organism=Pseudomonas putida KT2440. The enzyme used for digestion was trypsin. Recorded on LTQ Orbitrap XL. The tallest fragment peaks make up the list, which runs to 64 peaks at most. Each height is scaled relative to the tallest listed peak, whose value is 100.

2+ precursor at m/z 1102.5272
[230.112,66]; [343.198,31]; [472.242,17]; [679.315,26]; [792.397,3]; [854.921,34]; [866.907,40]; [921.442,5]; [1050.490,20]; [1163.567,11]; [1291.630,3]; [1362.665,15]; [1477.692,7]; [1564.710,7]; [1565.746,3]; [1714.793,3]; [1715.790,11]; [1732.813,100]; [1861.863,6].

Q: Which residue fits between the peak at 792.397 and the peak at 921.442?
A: The peaks are 129.045 apart, matching glutamate (E) with residue mass 129.043.

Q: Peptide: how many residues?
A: Length: 20 residues.

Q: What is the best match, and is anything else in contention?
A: TQLEPASDAQIEEISAC[Carbamidomethyl]VSR (high, 99%)

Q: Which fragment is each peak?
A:
b2 230.112
b3 343.198
b4 472.242
y6 679.315
y7 792.397
y16++ 866.907
y8 921.442
y9 1050.490
y10 1163.567
y11 1291.630
y12 1362.665
y13 1477.692
y14 1564.710
y16-H2O 1714.793
y16-NH3 1715.790
y16 1732.813
y17 1861.863